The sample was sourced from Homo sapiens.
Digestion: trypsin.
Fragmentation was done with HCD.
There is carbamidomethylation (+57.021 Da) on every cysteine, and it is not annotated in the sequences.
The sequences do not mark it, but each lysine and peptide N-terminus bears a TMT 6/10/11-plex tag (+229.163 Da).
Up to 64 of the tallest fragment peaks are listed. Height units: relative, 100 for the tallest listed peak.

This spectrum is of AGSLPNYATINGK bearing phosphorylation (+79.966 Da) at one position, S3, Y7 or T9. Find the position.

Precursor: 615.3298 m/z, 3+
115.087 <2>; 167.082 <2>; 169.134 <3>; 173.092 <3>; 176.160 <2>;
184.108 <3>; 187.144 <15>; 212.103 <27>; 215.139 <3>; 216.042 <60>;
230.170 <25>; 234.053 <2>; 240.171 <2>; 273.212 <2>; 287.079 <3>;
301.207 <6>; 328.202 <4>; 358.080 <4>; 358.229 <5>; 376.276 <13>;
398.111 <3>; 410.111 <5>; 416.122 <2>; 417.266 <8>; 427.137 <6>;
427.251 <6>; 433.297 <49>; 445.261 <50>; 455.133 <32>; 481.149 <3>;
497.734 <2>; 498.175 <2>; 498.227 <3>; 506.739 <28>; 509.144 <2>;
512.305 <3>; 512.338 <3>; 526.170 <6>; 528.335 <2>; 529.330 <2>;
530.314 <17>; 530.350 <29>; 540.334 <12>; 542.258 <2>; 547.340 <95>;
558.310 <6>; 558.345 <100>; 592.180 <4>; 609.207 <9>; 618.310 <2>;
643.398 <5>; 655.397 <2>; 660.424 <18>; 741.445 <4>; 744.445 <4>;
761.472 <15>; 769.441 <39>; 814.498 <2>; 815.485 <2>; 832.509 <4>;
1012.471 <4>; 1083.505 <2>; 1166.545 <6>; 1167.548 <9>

For y5 at 761.472, y6 at 832.509 and b7 at 1012.471, Y7 gives a match and placement on T9 gives none. Judged by b3 at 445.261, b4 at 558.345 and b6 at 769.441, the fit is to Y7 and not to S3. So it is Y7: AGSLPNY(+79.97)ATINGK.

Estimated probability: 99%
Assigned peaks: y1 376.28, y2 433.30, y3 547.34, y4 660.42, y5 761.47, y6 832.51, b1 301.21, b2 358.23, b3 445.26, b4 558.35, b5 655.40, b6 769.44, b7 1012.47, b8 1083.51, y3-H2O 529.33, y3-NH3 530.31, y4-NH3 643.40, y5-NH3 744.45, y6-H2O 814.50, y6-NH3 815.49, b3-H2O 427.25, b4-H2O 540.33, b9-H2O 1166.55, a1 273.21, a3 417.27, a4 530.35, a6 741.45, int(AT) 173.09, int(PN-CO) 184.11, int(TI-CO) 187.14, int(PN) 212.10, int(TI) 215.14, int(NY(+79.97)) 358.08, int(Y(+79.97)AT-H2O) 398.11, int(Y(+79.97)AT) 416.12, int(PNY(+79.97)) 455.13, int(PNY(+79.97)A) 526.17, Y(ph) immonium 216.04, cleaved tag 230.17, b9-H2O+i 1167.55